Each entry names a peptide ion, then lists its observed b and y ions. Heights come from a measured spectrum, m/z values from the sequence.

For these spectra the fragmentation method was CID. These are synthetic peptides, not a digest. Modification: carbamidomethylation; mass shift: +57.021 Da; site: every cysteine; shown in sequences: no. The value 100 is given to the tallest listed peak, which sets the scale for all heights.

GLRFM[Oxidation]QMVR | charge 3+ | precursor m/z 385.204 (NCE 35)
171.113   10 [b_2]
175.119   8 [y_1]
237.645   2 [b_4^2]
267.147   3 [y_4^2]
274.187   35 [y_2]
311.163   30 [b_5^2]
327.214   16 [b_3]
340.665   6 [y_5^2]
375.192   24 [b_6^2]
405.228   34 [y_3]
414.199   18 [y_6^2]
440.712   20 [b_7^2]
474.282   7 [b_4]
490.246   3 [b_8^2]
492.249   100 [y_7^2]
533.286   50 [y_4]
548.791   4 [y_8^2]
621.318   6 [b_5]
749.376   3 [b_6]

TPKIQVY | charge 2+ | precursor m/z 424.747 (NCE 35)
182.081   50 [y_1]
199.108   1 [b_2]
281.150   14 [y_2]
284.676   4 [b_5^2]
325.697   5 [y_5^2]
334.211   19 [b_6^2]
374.224   8 [y_6^2]
409.208   2 [y_3]
440.287   1 [b_4]
568.345   24 [b_5]
650.387   6 [y_5]
667.414   100 [b_6]
747.440   1 [y_6]

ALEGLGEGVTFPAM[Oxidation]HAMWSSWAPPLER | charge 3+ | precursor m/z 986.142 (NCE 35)
371.193   2 [b_4]
484.277   6 [b_5]
514.298   3 [y_4]
541.298   3 [b_6]
611.351   99 [y_5]
614.809   1 [y_10^2]
670.341   8 [b_7]
682.388   29 [y_6]
727.362   4 [b_8]
784.377   3 [y_13^2]
799.388   4 [b_16^2]
826.430   14 [b_9]
857.895   2 [y_14^2]
864.908   5 [b_17^2]
868.468   14 [y_7]
893.414   4 [y_15^2]
927.478   12 [b_10]
941.940   97 [y_16^2]
955.500   13 [y_8]
957.948   9 [b_18^2]
1001.464   2 [b_19^2]
1015.474   44 [y_17^2]
1042.532   16 [y_9]
1044.979   5 [b_20^2]
1065.998   100 [y_18^2]
1074.547   11 [b_11]
1115.532   24 [y_19^2]
1138.019   17 [b_21^2]
1144.043   75 [y_20^2]
1171.599   2 [b_12]
1173.538   92 [b_22^2]
1208.564   27 [y_21^2]
1222.064   2 [b_23^2]
1228.611   14 [y_10]
1237.075   99 [y_22^2]
1242.636   1 [b_13]
1270.590   1 [b_24^2]
1293.617   7 [y_23^2]
1322.128   23 [y_24^2]
1327.133   2 [b_25^2]
1359.651   4 [y_11]
1386.649   11 [y_25^2]
1391.654   4 [b_26^2]
1430.688   1 [y_12]
1728.808   1 [b_17]

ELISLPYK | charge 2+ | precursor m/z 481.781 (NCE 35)
147.113   1 [y_1]
243.134   7 [b_2]
260.660   4 [y_4^2]
310.176   16 [y_2]
356.218   4 [b_3]
360.718   23 [y_6^2]
407.229   100 [y_3]
443.250   2 [b_4]
520.313   76 [y_4]
556.334   2 [b_5]
607.345   81 [y_5]
720.429   16 [y_6]
816.450   2 [b_7]

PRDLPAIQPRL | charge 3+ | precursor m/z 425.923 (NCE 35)
193.132   4 [y_3^2]
257.161   7 [y_4^2]
290.166   6 [b_5^2]
313.703   16 [y_5^2]
325.685   13 [b_6^2]
369.188   1 [b_3]
382.227   88 [b_7^2]
385.256   72 [y_3]
397.748   5 [y_7^2]
446.256   100 [b_8^2]
482.272   4 [b_4]
513.314   55 [y_4]
572.833   4 [b_10^2]
626.398   6 [y_5]
650.362   34 [b_6]
697.436   2 [y_6]
763.446   7 [b_7]
891.505   1 [b_8]

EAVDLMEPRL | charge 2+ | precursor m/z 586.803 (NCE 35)
201.087   6 [b_2]
288.203   1 [y_2]
300.155   4 [b_3]
379.715   1 [y_6^2]
385.256   100 [y_3]
415.182   5 [b_4]
437.229   3 [y_7^2]
486.763   10 [y_8^2]
514.298   84 [y_4]
521.255   15 [b_9^2]
522.281   6 [y_9^2]
528.266   21 [b_5]
645.339   89 [y_5]
659.307   18 [b_6]
758.423   17 [y_6]
788.349   20 [b_7]
873.450   32 [y_7]
972.518   8 [y_8]
1041.503   2 [b_9]

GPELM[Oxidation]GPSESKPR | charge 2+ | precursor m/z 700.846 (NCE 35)
272.172   17 [y_2]
284.124   10 [b_3]
397.208   7 [b_4]
400.267   3 [y_3]
429.227   3 [y_8^2]
487.299   24 [y_4]
502.745   7 [y_9^2]
544.244   14 [b_5]
559.287   38 [y_10^2]
601.265   7 [b_6]
616.341   10 [y_5]
623.808   3 [y_11^2]
672.335   7 [y_12^2]
800.426   38 [y_7]
857.448   100 [y_8]
914.392   10 [b_9]
1001.424   3 [b_10]
1004.483   38 [y_9]
1117.567   10 [y_10]
1129.519   17 [b_11]

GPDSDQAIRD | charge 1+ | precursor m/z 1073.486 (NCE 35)
472.167   1 [b_5]
474.267   2 [y_4]
602.326   61 [y_5]
671.263   6 [b_7]
717.353   2 [y_6]
784.347   3 [b_8]
804.385   100 [y_7]
919.412   27 [y_8]
940.448   31 [b_9]
1016.464   1 [y_9]

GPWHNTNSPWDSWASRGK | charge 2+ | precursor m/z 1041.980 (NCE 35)
447.267   4 [y_4]
478.220   6 [b_4]
518.305   5 [y_5]
546.765   1 [y_9^2]
592.263   9 [b_5]
638.807   3 [y_11^2]
646.776   3 [b_11^2]
690.292   1 [b_12^2]
693.310   6 [b_6]
695.829   3 [y_12^2]
704.384   8 [y_6]
746.352   3 [y_13^2]
783.331   3 [b_13^2]
791.416   100 [y_7]
803.374   6 [y_14^2]
807.353   16 [b_7]
862.366   3 [b_15^2]
871.903   66 [y_15^2]
894.385   19 [b_8]
906.443   16 [y_8]
940.417   18 [b_16^2]
964.943   30 [y_16^2]
968.927   26 [b_17^2]
991.438   5 [b_9]
1013.469   23 [y_17^2]
1092.522   3 [y_9]
1177.517   6 [b_10]
1189.575   43 [y_10]
1276.607   26 [y_11]
1292.544   68 [b_11]
1379.576   5 [b_12]
1390.650   12 [y_12]
1491.698   16 [y_13]
1565.656   6 [b_13]
1605.740   23 [y_14]
1636.693   8 [b_14]
1742.799   8 [y_15]
1928.879   1 [y_16]